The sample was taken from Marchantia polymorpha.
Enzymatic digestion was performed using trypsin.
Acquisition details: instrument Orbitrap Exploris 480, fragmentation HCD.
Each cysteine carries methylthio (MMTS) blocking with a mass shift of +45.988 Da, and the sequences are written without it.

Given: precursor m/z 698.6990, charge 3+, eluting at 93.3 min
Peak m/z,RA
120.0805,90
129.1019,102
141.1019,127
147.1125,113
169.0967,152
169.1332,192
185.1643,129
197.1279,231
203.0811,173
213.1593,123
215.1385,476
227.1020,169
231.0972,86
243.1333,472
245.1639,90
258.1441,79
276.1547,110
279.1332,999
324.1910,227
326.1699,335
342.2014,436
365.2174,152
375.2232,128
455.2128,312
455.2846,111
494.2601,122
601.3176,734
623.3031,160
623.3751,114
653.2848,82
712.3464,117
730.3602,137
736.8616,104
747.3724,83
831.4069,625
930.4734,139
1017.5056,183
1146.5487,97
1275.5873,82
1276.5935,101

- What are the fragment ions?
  {"y1 +K": 147.1125, "y2 +E": 276.1547, "y3 +V": 375.2232, "y5 +PE": 601.3176, "y6 +E": 730.3602, "y7 +T": 831.4069, "y8 +V": 930.4734, "y9 +S": 1017.5056, "y10 +E": 1146.5487, "y11 +E": 1275.5873, "b2 +EI": 243.1333, "b3 +V": 342.2014, "b4 +L": 455.2846, "b6 +PA": 623.3751, "y1-H2O": 129.1019, "y2-H2O": 258.1441, "y6-H2O": 712.3464, "b3-H2O": 324.1910, "a2": 215.1385, "internal PA-CO": 141.1019, "internal PA": 169.0967, "internal PV-CO": 169.1332, "internal IV-CO": 185.1643, "internal PV": 197.1279, "internal IV": 213.1593, "internal EP": 227.1020, "internal TE": 231.0972, "internal PVE": 326.1699, "internal PAPV": 365.2174, "internal PVEE": 455.2128, "internal PAPVE": 494.2601, "internal PAPVEE": 623.3031, "y11 isotope": 1276.5935}

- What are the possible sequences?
  EIVLPAPVEESVTEPEVEK
Chance of being right: 99%